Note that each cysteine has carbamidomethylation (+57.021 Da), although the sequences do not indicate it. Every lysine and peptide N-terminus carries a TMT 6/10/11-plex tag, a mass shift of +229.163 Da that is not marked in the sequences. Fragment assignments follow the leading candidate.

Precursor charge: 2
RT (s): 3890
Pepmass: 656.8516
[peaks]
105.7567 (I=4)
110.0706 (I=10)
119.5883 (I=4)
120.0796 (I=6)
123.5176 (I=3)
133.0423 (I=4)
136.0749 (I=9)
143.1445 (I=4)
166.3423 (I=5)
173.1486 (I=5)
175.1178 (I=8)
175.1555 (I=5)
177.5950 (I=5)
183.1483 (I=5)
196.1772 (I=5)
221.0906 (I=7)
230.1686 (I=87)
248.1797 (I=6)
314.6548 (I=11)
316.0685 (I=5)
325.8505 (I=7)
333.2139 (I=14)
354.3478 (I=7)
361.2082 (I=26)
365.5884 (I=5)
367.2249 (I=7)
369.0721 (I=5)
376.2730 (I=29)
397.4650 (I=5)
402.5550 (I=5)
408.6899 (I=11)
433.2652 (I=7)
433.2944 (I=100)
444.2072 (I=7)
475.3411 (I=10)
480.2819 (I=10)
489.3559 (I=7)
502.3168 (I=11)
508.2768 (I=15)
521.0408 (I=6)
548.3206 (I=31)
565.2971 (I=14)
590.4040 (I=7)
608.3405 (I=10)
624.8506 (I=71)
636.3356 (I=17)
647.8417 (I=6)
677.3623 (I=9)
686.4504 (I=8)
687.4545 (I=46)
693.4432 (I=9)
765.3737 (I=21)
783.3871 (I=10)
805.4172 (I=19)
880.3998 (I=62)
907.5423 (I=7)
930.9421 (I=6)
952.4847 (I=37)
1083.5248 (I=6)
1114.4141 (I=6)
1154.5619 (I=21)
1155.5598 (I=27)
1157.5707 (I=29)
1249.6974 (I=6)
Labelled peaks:
y1: 376.2730
y2: 433.2944
y3: 548.3206
y4: 677.3623
y6: 805.4172
y7: 952.4847
b1: 361.2082
b2: 508.2768
b3: 565.2971
b4: 636.3356
b5: 765.3737
b6: 880.3998
a1: 333.2139
a2: 480.2819
a4: 608.3405
parent-18^2: 647.8417
Imm-F: 120.0796
cleaved tag: 230.1686
Call: MFGAEN[+0.9840]GK 0.99
Chemical formula: C52[13C]8H95N11[15N]2O17S | Matched intensity: 52% | Cleavages seen: 7 of 7 | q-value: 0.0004 | Species: Felis catus

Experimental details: Derived from Felis catus. Sample conditions: material: kidney cortex. Digestion: trypsin. Analysis was carried out on Orbitrap Fusion Lumos.